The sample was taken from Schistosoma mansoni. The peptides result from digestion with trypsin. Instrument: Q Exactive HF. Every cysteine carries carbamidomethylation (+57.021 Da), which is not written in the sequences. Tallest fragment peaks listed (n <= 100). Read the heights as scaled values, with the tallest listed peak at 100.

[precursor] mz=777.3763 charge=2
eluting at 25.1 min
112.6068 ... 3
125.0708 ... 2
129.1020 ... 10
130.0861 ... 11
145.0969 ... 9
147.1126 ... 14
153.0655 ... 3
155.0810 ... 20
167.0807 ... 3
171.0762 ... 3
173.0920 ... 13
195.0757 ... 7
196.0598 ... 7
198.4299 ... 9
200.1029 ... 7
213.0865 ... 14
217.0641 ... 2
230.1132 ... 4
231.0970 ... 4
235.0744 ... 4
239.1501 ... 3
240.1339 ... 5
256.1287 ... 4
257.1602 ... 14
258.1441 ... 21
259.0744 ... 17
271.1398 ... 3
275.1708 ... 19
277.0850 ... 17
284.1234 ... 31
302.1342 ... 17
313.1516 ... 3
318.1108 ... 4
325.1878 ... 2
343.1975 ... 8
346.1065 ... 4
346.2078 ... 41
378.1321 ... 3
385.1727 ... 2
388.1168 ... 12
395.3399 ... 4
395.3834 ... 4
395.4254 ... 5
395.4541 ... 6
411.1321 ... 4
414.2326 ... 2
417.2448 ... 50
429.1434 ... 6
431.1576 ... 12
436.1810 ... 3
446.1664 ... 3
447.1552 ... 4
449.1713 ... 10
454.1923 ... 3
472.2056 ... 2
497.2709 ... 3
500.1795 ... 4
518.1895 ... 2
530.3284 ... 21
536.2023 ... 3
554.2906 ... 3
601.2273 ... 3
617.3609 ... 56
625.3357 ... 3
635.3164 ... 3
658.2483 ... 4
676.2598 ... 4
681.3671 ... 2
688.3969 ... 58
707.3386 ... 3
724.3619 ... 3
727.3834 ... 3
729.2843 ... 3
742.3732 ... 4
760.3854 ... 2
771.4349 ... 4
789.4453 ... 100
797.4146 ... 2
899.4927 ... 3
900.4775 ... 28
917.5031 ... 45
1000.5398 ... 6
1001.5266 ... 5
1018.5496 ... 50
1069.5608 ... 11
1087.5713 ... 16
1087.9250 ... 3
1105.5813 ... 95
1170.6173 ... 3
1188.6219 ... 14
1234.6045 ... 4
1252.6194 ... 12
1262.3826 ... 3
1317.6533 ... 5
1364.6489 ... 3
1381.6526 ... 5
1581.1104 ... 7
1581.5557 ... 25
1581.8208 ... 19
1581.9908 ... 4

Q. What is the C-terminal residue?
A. Lysine, symbol K.

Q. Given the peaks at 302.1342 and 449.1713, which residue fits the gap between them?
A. A residue mass of 147.0354, that of methionine (M) with oxidation, matches the observed gap of 147.0371.

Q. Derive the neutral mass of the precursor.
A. It is 1552.738 Da, since (m/z − 1.00728) × 2 gives that value.

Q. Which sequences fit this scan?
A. ATEM(+15.99)STQTASLAAQK (high, 99%)

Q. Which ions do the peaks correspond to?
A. y1 at 147.11, y2 at 275.17, y3 at 346.21, y4 at 417.24, y5 at 530.33, y6 at 617.36, y7 at 688.40, y8 at 789.45, y9 at 917.50, y10 at 1018.55, y11 at 1105.58, y12 at 1252.62, y13 at 1381.65, b2 at 173.09, b3 at 302.13, b4 at 449.17, b5 at 536.20, y1-H2O at 129.10, y1-NH3 at 130.09, y2-H2O at 257.16, y2-NH3 at 258.14, y8-H2O at 771.43, y9-H2O at 899.49, y9-NH3 at 900.48, y10-H2O at 1000.54, y10-NH3 at 1001.53, y11-H2O at 1087.57, y12-CH4SO at 1188.62, y12-H2O at 1234.60, y13-CH4SO at 1317.65, b2-H2O at 155.08, b3-H2O at 284.12, b4-CH4SO at 385.17, b4-H2O at 431.16, b5-CH4SO at 472.21, b5-H2O at 518.19, a2 at 145.10, internal AQ at 200.10, internal TE-H2O at 213.09, internal M(+15.99)S-H2O at 217.06, internal TQ at 230.11, internal TE at 231.10, internal M(+15.99)S at 235.07, internal EM(+15.99)-H2O at 259.07, internal AAQ at 271.14, internal EM(+15.99) at 277.09, internal ASLA at 343.20, internal TEM(+15.99) at 378.13

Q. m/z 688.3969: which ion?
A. For m/z 688.3969, the assignment is y7: the last 7 residues (ASLAAQK), charge 1+.

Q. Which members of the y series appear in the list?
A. y1, y2, y3, y4, y5, y6, y7, y8, y9, y10, y11, y12 and y13.